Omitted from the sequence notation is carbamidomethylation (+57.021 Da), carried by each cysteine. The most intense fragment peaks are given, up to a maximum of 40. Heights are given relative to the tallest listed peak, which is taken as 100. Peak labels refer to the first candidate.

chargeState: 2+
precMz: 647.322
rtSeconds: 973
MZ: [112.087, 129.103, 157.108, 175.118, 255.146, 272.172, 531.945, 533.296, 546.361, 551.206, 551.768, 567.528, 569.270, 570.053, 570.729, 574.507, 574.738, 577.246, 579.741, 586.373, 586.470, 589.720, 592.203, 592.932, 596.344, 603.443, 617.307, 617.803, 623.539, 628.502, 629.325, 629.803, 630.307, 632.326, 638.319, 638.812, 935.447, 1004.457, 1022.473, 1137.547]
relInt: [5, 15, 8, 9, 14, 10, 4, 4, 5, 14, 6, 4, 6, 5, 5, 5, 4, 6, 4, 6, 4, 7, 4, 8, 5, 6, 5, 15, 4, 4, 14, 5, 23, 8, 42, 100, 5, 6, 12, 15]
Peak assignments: 175.118 = y1; 272.172 = y2; 1137.547 = y11; 569.270 = y11 2+; 935.447 = b9; 1022.473 = b10; 157.108 = y1-H2O; 255.146 = y2-NH3; 1004.457 = b10-H2O; 638.319 = prec-H2O 2+; 638.812 = prec-NH3 2+; 112.087 = immonium R-NH3
Leading candidate: RPQHNSSGASPR
Chance of being right: 0.90
Theoretical neutral mass: 1292.6334 Da; Share of listed intensity explained: 54%; Cleavages seen: 4 of 11; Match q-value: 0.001; From protein: BUD13 homolog (BUD13, Q9BRD0); Protein positions: 205-216; Taxon: Homo sapiens; Measured neutral mass: 1292.629 Da; Order not fixed by the main ion series: P2-A9

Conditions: The sample comes from Homo sapiens. Whole cell lysates pulled down with anti-Flag affinity gel; eluates run on SDS-PAGE, Coomassie-stained, all bands excised and in-gel digested; LC-MS/MS on Q Exactive HF; proteins searched against human UniProt at 1% FDR. Experimental condition: material: cells; extract: anti-Flag immunoprecipitation. Digestion: trypsin. Spectra were acquired by HCD fragmentation; the instrument was Q Exactive HF.